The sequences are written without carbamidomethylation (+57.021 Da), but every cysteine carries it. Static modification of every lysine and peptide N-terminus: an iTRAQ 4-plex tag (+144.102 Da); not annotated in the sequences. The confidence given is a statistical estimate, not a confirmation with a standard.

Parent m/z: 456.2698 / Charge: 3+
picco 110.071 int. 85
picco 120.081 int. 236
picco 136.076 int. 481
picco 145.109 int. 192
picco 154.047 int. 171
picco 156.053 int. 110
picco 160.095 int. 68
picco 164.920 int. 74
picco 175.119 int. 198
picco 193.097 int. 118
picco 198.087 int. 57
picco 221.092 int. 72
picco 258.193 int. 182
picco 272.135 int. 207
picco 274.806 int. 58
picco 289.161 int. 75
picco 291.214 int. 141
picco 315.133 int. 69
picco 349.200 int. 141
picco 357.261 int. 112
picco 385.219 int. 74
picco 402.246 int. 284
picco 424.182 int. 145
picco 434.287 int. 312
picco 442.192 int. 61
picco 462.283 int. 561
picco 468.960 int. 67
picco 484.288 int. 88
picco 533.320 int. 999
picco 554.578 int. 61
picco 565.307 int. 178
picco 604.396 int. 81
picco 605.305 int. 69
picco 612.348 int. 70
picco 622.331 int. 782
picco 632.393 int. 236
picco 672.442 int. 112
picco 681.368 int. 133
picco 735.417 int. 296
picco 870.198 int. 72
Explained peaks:
175.119: y1
289.161: y2
402.246: y3
565.307: y4
622.331: y5
735.417: y6
349.200: b2
462.283: b3
533.320: b4
632.393: b5
272.135: y2-NH3
385.219: y3-NH3
605.305: y5-NH3
434.287: a3
604.396: a5
193.097: GY-CO internal
221.092: GY internal
120.081: imm F
136.076: imm Y
145.109: tag ion
Best match: FGIAVLGYLNR [0.99]
Precursor mass error: -1.1 ppm | Cleavages seen: 9 of 10 | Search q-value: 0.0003 | Taxon: Mus musculus | Neutral mass: 1365.788 Da

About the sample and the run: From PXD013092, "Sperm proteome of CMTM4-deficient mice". Species of origin: Mus musculus. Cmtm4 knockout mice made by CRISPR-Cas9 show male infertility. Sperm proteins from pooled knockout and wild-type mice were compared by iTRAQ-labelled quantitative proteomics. The sample: material: sperm; itraq mix: Cmtm4 knockout and wild type. Proteins were proteolysed with trypsin. The instrument in this experiment was Q Exactive.